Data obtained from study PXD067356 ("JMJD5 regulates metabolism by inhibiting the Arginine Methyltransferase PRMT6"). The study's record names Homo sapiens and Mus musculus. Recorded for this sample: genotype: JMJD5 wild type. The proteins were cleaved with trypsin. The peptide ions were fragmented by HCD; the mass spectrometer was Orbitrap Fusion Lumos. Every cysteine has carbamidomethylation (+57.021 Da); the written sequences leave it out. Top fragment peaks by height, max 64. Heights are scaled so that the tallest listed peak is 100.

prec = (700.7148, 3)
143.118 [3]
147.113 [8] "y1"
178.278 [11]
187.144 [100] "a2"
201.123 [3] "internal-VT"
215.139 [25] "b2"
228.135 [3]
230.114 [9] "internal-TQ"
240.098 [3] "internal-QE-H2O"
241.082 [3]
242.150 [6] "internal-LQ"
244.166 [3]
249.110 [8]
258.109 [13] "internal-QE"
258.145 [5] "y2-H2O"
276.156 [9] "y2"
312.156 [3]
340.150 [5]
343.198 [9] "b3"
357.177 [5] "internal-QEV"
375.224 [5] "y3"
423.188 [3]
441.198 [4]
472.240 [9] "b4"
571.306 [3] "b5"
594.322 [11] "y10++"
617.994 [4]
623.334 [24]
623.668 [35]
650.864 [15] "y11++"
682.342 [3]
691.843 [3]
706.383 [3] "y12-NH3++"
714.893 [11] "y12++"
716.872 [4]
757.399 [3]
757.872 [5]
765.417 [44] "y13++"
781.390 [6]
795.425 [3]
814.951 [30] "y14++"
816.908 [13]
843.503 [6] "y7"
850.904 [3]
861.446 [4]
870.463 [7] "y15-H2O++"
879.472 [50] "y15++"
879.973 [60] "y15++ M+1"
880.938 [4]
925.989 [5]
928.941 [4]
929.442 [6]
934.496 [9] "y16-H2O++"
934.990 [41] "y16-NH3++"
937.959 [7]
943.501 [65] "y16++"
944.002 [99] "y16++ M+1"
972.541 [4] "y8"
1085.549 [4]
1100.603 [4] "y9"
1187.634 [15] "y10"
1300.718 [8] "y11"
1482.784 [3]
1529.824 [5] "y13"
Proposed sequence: TLQEVTQLSQEAQRIVEK (confident, 99%)
Chemical formula: C89H154N26O32
Precursor mass error: +0.2 ppm
Explained intensity: 79%
Bond coverage: 13 of 17
Source protein: Trifunctional enzyme subunit alpha, mitochondrial (HADHA, P40939)